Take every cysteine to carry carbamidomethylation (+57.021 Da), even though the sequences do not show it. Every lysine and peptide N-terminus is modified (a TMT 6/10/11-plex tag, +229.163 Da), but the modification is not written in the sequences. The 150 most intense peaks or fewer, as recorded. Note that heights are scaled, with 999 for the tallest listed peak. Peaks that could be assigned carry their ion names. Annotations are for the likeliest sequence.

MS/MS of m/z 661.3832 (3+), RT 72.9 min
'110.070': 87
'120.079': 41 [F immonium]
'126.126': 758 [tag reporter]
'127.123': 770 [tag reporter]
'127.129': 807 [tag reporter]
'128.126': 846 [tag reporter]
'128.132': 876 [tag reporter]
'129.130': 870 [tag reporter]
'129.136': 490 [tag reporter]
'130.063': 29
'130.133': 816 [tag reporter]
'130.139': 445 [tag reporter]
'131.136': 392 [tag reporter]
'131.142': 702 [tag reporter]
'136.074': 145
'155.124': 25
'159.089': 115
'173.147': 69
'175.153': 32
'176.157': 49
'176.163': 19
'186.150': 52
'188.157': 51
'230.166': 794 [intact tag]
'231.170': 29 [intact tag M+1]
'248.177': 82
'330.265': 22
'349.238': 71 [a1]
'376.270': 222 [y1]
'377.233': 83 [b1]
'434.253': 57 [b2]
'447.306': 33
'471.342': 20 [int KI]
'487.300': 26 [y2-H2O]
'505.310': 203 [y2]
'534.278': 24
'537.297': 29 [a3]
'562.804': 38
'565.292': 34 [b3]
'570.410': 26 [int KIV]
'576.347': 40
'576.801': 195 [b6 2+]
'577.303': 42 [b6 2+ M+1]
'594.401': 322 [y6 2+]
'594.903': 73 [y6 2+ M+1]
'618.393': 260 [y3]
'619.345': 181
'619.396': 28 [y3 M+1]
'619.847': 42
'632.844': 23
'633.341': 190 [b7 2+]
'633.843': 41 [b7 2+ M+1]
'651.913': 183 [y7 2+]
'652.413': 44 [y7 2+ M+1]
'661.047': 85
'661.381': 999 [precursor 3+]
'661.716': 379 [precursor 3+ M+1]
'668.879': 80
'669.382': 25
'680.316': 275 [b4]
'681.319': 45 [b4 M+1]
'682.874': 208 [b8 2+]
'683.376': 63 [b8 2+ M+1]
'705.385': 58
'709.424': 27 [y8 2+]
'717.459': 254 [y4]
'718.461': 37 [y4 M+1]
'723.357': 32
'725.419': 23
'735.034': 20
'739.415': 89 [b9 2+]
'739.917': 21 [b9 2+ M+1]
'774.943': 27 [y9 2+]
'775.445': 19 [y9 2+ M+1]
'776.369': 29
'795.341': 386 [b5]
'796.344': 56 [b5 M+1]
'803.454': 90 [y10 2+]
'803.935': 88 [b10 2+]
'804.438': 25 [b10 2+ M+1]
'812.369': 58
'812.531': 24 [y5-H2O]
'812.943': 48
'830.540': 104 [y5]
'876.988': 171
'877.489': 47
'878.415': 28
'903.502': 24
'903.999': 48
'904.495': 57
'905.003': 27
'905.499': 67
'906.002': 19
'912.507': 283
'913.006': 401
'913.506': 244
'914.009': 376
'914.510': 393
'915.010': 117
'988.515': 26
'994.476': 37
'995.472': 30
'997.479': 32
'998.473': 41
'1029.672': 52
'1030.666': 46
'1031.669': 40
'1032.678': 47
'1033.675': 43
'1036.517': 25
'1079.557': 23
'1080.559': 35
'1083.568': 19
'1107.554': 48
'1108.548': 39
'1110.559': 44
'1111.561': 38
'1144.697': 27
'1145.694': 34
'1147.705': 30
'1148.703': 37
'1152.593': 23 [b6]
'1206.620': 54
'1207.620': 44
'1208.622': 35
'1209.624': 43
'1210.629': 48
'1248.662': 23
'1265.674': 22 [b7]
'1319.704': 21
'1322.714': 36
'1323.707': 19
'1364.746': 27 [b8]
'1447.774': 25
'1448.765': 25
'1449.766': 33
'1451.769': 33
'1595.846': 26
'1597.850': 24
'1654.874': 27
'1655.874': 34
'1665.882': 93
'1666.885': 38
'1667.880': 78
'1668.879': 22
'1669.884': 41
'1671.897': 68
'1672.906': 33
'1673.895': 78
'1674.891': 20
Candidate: FGMN[Deamidated]DKIVIEK (99%)
Mods: deamidation on N4
Calculated monoisotopic mass: 1981.1527 Da
Intensity explained: 71%
Bond coverage: 10 of 10
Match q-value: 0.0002
Source protein: AP-2 complex subunit mu (Ap2m1, P84091)
Protein positions: 214-224
Organism: Mus musculus
Observed mass: 1981.128 Da

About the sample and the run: Taxon: Mus musculus. The study tests whether sitagliptin, an antidiabetic drug, reduces L-dopa-induced dyskinesia in a mouse model of Parkinson's disease made by unilateral 6-OHDA lesion. Lesioned mice received L-dopa with vehicle or with sitagliptin for 11 days, and striatal proteomes were compared by TMT 11-plex labelling with high-pH fractionation. The sample: run type: fraction series; material: striatum; mixed conditions: vehicle + L-dopa and sitagliptin + L-dopa; fraction: fraction 09. Protease: trypsin. Measured on Orbitrap Exploris 240 (HCD).